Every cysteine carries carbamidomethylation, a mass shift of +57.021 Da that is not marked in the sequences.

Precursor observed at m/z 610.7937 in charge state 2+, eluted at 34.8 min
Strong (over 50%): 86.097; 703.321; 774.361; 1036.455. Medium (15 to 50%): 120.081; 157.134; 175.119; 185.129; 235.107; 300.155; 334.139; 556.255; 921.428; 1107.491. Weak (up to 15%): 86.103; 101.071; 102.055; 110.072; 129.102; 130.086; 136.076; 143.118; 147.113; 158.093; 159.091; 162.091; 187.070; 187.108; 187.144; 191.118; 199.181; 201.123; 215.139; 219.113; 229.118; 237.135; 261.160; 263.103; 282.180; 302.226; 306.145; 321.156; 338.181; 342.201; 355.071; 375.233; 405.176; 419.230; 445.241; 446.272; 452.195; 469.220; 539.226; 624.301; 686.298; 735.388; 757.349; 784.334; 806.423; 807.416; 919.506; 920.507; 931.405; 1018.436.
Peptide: LADFAFSMYR
Chance of being right: 0.99
Other candidates: none in contention
Modified residues: none | Theoretical neutral mass: 1219.5696 Da | Error: +2.7 ppm | Order taken from the database: none
Annotation: {"86.097": "immonium L/I", "703.321": "y5", "1036.455": "y8", "774.361": "y6", "157.134": "a2", "921.428": "y7", "300.155": "b3", "120.081": "immonium F", "185.129": "b2", "556.255": "y4", "1107.491": "y9", "235.107": "int FS", "175.119": "y1", "334.139": "int ADF", "136.076": "immonium Y", "263.103": "int DF", "321.156": "y2-NH3", "469.220": "y3", "219.113": "int FA", "338.181": "y2", "405.176": "int ADFA", "191.118": "int FA-CO", "452.195": "y3-NH3", "686.298": "y5-NH3", "187.070": "int AD", "306.145": "int AFS", "539.226": "y4-NH3", "1018.436": "y8-H2O", "158.093": "y1-NH3"}

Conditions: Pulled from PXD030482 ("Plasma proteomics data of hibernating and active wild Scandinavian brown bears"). The sample under study is from Ursus arctos arctos. Conditions of this sample: material: blood plasma (EDTA); extract: 50K MWCO filter permeate. Peptides were produced with trypsin as the protease. The spectra come from Q Exactive HF, and fragmentation was by HCD.